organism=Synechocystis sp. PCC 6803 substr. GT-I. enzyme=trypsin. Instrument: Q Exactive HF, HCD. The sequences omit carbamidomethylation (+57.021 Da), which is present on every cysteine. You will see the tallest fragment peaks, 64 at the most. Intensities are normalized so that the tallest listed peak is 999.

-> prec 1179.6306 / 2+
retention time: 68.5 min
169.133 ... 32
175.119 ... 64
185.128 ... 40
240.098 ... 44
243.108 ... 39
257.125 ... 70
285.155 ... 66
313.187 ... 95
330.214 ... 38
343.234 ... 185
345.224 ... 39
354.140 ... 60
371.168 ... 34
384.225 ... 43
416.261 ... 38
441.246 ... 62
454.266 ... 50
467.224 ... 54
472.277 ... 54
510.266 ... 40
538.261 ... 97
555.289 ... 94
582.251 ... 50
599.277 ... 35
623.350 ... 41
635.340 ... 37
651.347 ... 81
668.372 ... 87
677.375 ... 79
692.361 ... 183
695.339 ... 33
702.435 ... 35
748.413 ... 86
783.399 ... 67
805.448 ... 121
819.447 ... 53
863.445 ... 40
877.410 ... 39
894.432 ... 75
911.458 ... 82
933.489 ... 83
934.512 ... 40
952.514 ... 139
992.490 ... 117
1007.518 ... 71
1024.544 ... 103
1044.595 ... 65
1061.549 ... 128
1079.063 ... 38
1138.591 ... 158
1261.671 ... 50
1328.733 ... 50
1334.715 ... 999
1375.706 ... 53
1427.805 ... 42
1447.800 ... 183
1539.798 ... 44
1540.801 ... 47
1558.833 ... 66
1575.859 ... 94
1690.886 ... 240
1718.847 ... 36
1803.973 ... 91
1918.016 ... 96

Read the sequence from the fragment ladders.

The precursor appears at m/z 1179.6306 with charge 2+; its neutral mass is 2357.247 Da.

y ions: C-terminus first, starting mass water plus a proton (19.018):
y? 343.234: +324.216 = a gap of unknown composition
y? 472.277: +129.043 = E
y? 635.340: +163.063 = Y
y? 692.361: +57.021 = G
y? 805.448: +113.087 = L/I
y? 952.514: +147.066 = F
y? 1138.591: +186.077 = W
y? 1334.715: +196.124 = possibly P + V
y? 1447.800: +113.085 = L/I
y? 1575.859: +128.059 = Q
y? 1690.886: +115.027 = D
y? 1803.973: +113.087 = L/I
y? 1918.016: +114.043 = N
Step from the last y ion to MH+: 440.24 = a gap of unknown composition

b ladder from the N-terminus, baseline proton = 1.007:
b2 185.128: +184.121 = possibly A + L/I
b3 313.187: +128.059 = Q
b4 441.246: +128.059 = Q
b5 555.289: +114.043 = N
b6 668.372: +113.083 = L/I
b7 783.399: +115.027 = D
b8 911.458: +128.059 = Q
b9 1024.544: +113.086 = L/I

The steps fix [184.121]QQNLDQL[196.124]WFLGYE[324.216], where a mass stands for residues that they leave open. Mass does not tell L from I, so L stands for either.

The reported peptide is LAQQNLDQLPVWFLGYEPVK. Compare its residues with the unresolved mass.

LA weighs 184.121, for the gap of 184.121.
PV weighs 196.121, for the gap of 196.124.
PVK weighs 324.216, for the gap of 324.216.
Whole peptide: calculated 2357.242 Da, measured 2357.247.

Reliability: confident, 99%
Fragment assignments: b2 = 185.128, QN internal = 243.108, QQ internal = 257.125, b3 = 313.187, y3 = 343.234, QQN internal = 371.168, b4 = 441.246, y4-H2O = 454.266, y4 = 472.277, b5-NH3 = 538.261, b5 = 555.289, y5 = 635.340, b6-NH3 = 651.347, b6 = 668.372, y6 = 692.361, b7 = 783.399, y7 = 805.448, b8-NH3 = 894.432, b8 = 911.458, y8-H2O = 934.512, y8 = 952.514, b9-NH3 = 1007.518, b9 = 1024.544, y18-NH3++ = 1079.063, y9 = 1138.591, y11 = 1334.715, y12 = 1447.800, y13-NH3 = 1558.833, y13 = 1575.859, y14 = 1690.886, y15 = 1803.973, y16 = 1918.016